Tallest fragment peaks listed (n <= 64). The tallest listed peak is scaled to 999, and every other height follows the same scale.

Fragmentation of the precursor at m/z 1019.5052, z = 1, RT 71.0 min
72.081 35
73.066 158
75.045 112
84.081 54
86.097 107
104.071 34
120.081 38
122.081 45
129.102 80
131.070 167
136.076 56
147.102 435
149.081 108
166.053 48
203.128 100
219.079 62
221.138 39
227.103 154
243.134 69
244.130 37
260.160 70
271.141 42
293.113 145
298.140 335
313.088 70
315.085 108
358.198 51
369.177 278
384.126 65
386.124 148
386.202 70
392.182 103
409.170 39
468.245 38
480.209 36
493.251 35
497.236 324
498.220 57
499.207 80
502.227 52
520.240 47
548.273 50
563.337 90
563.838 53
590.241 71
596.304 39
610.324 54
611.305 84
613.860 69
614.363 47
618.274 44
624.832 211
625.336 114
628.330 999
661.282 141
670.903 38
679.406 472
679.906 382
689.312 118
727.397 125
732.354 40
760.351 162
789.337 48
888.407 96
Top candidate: YEVPEAAQL - 99%
Modified residues: none
Bonds covered: 6 of 8
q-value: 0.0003
From protein: Poly(U)-binding-splicing factor PUF60 (PUF60, Q9UHX1)
Taxon: Homo sapiens
Order taken from the database: Y1-E2, P4-E5
Fragment matches:
72.081 35 imm(V)
73.066 158 ?
75.045 112 ?
84.081 54 ?
86.097 107 imm(L/I)
104.071 34 ?
120.081 38 ?
122.081 45 ?
129.102 80 ?
131.070 167 ?
136.076 56 imm(Y)
147.102 435 ?
149.081 108 ?
166.053 48 ?
203.128 100 ?
219.079 62 ?
221.138 39 ?
227.103 154 ?
243.134 69 ?
244.130 37 ?
260.160 70 y2
271.141 42 int. AAQ
293.113 145 b2
298.140 335 int. PEA
313.088 70 ?
315.085 108 ?
358.198 51 ?
369.177 278 int. PEAA
384.126 65 ?
386.124 148 ?
386.202 70 ?
392.182 103 b3
409.170 39 ?
468.245 38 ?
480.209 36 ?
493.251 35 ?
497.236 324 int. PEAAQ
498.220 57 ?
499.207 80 ?
502.227 52 ?
520.240 47 ?
548.273 50 ?
563.337 90 ?
563.838 53 ?
590.241 71 ?
596.304 39 ?
610.324 54 y6-H2O
611.305 84 y6-NH3
613.860 69 ?
614.363 47 ?
618.274 44 b5
624.832 211 ?
625.336 114 ?
628.330 999 y6
661.282 141 ?
670.903 38 ?
679.406 472 ?
679.906 382 ?
689.312 118 b6
727.397 125 y7
732.354 40 a7
760.351 162 b7
789.337 48 ?
888.407 96 b8

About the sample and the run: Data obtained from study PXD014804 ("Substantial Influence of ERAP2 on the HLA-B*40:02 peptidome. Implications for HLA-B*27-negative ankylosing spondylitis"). Material from Homo sapiens was analysed. Sample conditions: strain: HMy2.C1R transfected with HLA-B*40:02; material: B lymphoblastoid cells; extract: HLA class I-bound peptides (W6/32 immunoaffinity, acid elution). The samples were not digested with a protease. Instrument: Q Exactive, HCD.